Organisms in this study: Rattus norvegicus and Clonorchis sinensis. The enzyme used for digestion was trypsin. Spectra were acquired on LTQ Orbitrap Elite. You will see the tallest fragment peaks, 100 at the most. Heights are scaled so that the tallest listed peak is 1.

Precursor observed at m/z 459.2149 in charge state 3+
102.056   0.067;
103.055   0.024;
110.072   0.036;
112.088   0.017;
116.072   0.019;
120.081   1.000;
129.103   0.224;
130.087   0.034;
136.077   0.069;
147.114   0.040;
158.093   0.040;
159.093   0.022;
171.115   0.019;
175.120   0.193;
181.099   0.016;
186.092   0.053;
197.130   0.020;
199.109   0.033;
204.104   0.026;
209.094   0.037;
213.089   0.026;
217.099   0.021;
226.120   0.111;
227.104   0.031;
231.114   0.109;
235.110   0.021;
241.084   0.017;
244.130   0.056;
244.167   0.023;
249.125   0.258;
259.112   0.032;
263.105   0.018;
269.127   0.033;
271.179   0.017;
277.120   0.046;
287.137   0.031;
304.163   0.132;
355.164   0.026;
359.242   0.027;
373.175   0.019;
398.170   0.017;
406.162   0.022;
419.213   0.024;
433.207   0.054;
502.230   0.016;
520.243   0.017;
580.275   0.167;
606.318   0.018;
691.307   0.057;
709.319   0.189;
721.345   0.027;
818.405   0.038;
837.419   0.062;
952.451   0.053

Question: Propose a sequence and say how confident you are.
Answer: FEFDKEFEER - almost certain

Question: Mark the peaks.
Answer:
102.056  E immonium
112.088  R-17 immonium
120.081  F immonium
158.093  y(1)-17
175.120  y(1)
235.110  int(FD-28)
244.130  int(DK)
249.125  a(2)
259.112  b(2)-18
263.105  int(FD)
277.120  b(2)
287.137  y(2)-17
304.163  y(2)
355.164  y(5)^2
373.175  int(DKE)
406.162  int(EFE)
419.213  y(6)^2
433.207  y(3)
520.243  int(EFDK)
580.275  y(4)
691.307  y(5)-18
709.319  y(5)
837.419  y(6)
952.451  y(7)